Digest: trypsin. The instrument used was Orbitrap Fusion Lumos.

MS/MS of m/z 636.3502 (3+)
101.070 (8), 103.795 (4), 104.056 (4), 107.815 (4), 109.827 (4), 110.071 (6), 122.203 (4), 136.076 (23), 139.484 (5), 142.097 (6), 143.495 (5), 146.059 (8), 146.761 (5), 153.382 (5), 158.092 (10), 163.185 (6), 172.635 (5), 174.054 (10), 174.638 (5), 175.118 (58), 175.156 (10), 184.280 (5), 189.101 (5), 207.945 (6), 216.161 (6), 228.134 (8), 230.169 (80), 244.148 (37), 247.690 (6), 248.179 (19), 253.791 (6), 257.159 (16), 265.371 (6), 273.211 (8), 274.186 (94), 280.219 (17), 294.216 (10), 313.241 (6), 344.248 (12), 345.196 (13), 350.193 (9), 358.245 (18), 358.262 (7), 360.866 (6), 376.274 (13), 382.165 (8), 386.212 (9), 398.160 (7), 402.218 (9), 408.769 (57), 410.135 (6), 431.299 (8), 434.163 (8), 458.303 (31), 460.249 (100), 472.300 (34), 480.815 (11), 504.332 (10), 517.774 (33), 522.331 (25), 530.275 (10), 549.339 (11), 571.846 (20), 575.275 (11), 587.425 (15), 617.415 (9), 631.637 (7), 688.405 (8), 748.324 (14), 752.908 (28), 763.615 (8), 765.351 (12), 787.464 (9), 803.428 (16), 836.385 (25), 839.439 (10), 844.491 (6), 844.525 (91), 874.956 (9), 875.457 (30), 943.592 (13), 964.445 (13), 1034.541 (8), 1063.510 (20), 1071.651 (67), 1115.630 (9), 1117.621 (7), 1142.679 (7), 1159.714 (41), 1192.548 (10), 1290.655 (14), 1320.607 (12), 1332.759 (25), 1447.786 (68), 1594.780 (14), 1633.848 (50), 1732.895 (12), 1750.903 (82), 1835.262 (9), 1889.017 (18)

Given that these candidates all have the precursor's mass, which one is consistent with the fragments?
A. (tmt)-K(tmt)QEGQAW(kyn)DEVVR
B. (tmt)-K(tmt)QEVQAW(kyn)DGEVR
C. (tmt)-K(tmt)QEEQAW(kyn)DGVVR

The answer is B. Matches (b and y ions) = 11 for A, 23 for B and 11 for C.

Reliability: high
Matched peaks:
101.070 immonium Q
158.092 y1-NH3
175.118 y1
228.134 int VQ
230.169 cleaved tag
257.159 y2-NH3
274.186 y2
294.216 b1(2+)
358.245 b2(2+)
434.163 int AW(kyn)DG
460.249 y4
472.300 b4(2+)
571.846 b6(2+)
575.275 y5
587.425 b1
748.324 y6-NH3
752.908 b9(2+)
765.351 y6
836.385 y7
844.525 b3
943.592 b4
964.445 y8
1063.510 y9
1071.651 b5
1142.679 b6
1192.548 y10
1320.607 y11
1332.759 b7
1447.786 b8
1633.848 b10